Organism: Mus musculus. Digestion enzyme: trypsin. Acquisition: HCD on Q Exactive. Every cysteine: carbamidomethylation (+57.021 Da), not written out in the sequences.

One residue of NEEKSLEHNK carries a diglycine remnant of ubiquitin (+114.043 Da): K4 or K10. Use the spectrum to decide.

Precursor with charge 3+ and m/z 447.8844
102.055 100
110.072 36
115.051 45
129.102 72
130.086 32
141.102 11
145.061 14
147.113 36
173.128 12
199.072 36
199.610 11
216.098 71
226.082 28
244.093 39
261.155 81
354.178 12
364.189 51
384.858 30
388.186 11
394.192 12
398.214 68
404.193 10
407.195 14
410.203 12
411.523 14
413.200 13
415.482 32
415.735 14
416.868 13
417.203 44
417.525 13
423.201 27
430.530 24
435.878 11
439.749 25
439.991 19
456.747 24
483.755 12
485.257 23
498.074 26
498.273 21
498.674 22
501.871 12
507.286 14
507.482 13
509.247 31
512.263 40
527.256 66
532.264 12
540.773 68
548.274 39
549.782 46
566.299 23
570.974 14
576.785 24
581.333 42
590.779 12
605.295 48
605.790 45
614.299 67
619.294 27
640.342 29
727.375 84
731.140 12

Answer: K4 (NEEK[GG]SLEHNK). Ion evidence (y3 at 398.214, y4 at 527.256 and y6 at 727.375) fits K4, not K10.

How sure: 0.99
Assignments: 147.113 y1; 261.155 y2; 398.214 y3; 199.610 y3(2+); 527.256 y4; 640.342 y5; 727.375 y6; 364.189 y6(2+); 485.257 y7(2+); 549.782 y8(2+); 614.299 y9(2+); 244.093 b2; 129.102 y1-18; 130.086 y1-17; 509.247 y4-18; 540.773 y8-18(2+); 605.295 y9-18(2+); 605.790 y9-17(2+); 226.082 b2-18; 216.098 a2; 102.055 imm. E; 110.072 imm. H